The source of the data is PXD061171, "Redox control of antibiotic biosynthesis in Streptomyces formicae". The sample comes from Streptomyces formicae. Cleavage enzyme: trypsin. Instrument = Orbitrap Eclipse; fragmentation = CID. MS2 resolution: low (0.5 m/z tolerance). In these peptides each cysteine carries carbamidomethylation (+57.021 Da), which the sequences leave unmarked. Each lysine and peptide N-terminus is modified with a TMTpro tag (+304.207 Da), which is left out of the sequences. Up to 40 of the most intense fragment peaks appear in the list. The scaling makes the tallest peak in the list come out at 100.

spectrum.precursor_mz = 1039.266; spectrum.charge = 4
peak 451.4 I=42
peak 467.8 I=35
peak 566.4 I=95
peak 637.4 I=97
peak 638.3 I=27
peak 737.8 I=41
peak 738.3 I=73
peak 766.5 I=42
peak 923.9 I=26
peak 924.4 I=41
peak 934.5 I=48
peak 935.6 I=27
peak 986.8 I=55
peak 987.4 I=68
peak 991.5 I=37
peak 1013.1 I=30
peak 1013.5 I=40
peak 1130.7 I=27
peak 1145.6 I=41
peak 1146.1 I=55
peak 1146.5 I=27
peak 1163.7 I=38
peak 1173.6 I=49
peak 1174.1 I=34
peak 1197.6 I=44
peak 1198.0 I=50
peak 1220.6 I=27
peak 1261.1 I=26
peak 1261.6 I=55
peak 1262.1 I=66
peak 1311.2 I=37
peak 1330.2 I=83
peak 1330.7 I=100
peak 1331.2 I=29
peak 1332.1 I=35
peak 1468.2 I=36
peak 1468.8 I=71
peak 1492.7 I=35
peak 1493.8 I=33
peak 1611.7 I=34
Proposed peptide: ALDCVQTADTIADSVTDLQQAVENAGDNPAEADK 0.90
Elemental formula: C160[13C]14H283N43[15N]4O67S; Monoisotopic mass: 4153.0254 Da; Intensity explained: 40%; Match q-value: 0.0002; From protein: Putative secreted protein (KY5_3040c, A0A291Q919); Protein's organism: Streptomyces formicae
Fragment annotation: y3+ at 637.4, y2+ at 566.4, y19++ at 1146.1, y6+ at 934.5, y1+ at 451.4, y4+ at 766.5, b8+ or y8+ at 1163.7, b6+ at 991.5, b25++ at 1468.2, b11+ at 1492.7, y6++ at 467.8, y23++ at 1332.1, b11+ M+1 at 1493.8, y3+ M+1 at 638.3, y9+ at 1220.6, y6+ M+1 at 935.6, b21++ at 1261.1